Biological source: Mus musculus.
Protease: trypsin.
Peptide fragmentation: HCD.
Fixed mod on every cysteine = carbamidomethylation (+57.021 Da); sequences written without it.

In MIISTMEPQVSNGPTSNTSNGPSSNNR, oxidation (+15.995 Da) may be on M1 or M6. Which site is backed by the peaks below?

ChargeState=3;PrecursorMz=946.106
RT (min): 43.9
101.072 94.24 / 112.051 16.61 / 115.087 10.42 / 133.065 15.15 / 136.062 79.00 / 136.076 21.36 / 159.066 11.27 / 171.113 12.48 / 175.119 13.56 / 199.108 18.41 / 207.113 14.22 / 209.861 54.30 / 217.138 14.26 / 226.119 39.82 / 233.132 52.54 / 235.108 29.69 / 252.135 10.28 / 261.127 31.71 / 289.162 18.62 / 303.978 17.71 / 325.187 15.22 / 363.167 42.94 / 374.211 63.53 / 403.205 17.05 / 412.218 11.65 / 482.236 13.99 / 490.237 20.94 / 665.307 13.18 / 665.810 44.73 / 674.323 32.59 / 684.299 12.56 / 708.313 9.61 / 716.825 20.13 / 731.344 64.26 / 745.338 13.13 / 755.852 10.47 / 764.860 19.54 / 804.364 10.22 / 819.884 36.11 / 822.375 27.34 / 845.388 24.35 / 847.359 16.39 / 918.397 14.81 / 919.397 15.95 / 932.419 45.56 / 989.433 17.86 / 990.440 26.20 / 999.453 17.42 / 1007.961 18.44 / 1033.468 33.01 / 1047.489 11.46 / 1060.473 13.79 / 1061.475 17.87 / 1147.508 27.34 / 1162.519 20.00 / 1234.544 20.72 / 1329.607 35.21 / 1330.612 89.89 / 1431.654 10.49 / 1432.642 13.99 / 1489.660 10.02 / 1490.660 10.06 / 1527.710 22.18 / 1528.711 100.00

A modification at M1 accounts for b2 at 261.127 and b3 at 374.211, whereas one at M6 does not. Site: M1. Peptide: M(ox)IISTMEPQVSNGPTSNTSNGPSSNNR.

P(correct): 99%
Fragment assignments:
- y1, 175.119
- y2, 289.162
- y3, 403.205
- y4, 490.237
- y6, 674.323
- y7, 731.344
- y8, 845.388
- y9, 932.419
- y10, 1033.468
- y11, 1147.508
- y12, 1234.544
- y14, 1432.642
- y14^2+, 716.825
- y15, 1489.660
- y15^2+, 745.338
- y20^2+, 1007.961
- b2, 261.127
- b3, 374.211
- b7, 822.375
- b9, 1047.489
- y14-17^2+, 708.313
- y20-17^2+, 999.453
- b7-18, 804.364
- b12-17, 1330.612
- a2, 233.132
- int PT-28, 171.113
- int PT, 199.108
- int PQ, 226.119
- int PQV, 325.187
- int PQVS, 412.218
- immonium Q, 101.072
- y15 isotope, 1490.660
Looks chimeric with: YAQPTPATAAAYSDSYGR (2+), giving b2 235.108, b3 363.167, y4 482.236, y6 684.299, y7 847.359, y8 918.397, y9 989.433, y10 1060.473, y13 1329.607, y15 1527.710